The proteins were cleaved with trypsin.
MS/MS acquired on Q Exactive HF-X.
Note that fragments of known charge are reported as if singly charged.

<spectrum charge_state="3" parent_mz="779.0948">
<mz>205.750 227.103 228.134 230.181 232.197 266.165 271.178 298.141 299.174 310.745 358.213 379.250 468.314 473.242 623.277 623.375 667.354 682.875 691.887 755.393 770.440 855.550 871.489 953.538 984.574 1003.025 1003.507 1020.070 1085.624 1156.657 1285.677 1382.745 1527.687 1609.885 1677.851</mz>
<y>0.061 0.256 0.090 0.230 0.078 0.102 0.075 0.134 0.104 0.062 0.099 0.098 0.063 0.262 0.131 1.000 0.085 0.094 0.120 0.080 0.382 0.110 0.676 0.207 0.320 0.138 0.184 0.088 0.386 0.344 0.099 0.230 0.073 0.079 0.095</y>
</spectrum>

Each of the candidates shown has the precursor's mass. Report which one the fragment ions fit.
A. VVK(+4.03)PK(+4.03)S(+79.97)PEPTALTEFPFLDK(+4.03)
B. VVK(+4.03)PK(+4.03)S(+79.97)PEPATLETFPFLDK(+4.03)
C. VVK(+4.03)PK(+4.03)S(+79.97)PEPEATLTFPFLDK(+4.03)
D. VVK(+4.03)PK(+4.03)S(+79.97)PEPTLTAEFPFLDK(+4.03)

C
Matching b and y ions: 9 for A, 10 for B, 13 for C and 9 for D.

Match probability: 0.99
Annotated peaks: 623.375 y(5); 871.489 y(7); 1085.624 y(9); 770.440 y(6); 1156.657 y(10); 984.574 y(8); 473.242 PFLD internal; 227.103 PE internal; 1382.745 y(12); 230.181 K(+4.03)P internal; 953.538 b(8); 1003.025 y(17)^2; 298.141 PEA internal; 623.277 PK(+4.03)S(+79.97)PE internal; 691.887 y(12)^2; 855.550 b(8)-H3PO4; 266.165 y(2); 1285.677 y(11); 358.213 PFL internal; 379.250 y(3); 1677.851 y(15)-H3PO4; 682.875 y(12)-H2O^2; 1020.070 y(18)-H3PO4^2; 667.354 b(12)-H2O^2; 232.197 VK(+4.03) internal